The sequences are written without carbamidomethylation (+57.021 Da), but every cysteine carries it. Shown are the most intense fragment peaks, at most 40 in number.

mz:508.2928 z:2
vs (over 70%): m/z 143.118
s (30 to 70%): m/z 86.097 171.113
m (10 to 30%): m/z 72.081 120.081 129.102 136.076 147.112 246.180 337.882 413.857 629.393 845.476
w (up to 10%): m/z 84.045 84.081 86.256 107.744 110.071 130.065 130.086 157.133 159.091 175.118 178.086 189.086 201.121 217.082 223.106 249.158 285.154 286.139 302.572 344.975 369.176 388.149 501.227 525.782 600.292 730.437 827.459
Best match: GLDTGNLVVK 99%
Modified residues: none | Cleavages seen: 5 of 9 | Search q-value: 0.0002 | Observed mass: 1014.571 Da
Peak annotations:
y1: 147.112
y2: 246.180
y6: 629.393
y7: 730.437
y8: 845.476
b2: 171.113
b3: 286.139
y1-H2O: 129.102
y1-NH3: 130.086
y8-H2O: 827.459
b4-H2O: 369.176
a2: 143.118
DT-CO internal: 189.086
DT internal: 217.082
GNL internal: 285.154
imm(V): 72.081
imm(K-NH3): 84.081
imm(L/I): 86.097

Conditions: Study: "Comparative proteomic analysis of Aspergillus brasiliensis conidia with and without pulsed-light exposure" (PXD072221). Sampled organism(s): Aspergillus brasiliensis CBS 101740. Recorded for this sample: strain: CBS 101740; material: conidia; treatment: untreated control; dose: 0 J/cm2. Protease: trypsin. Acquisition was done on Q Exactive HF.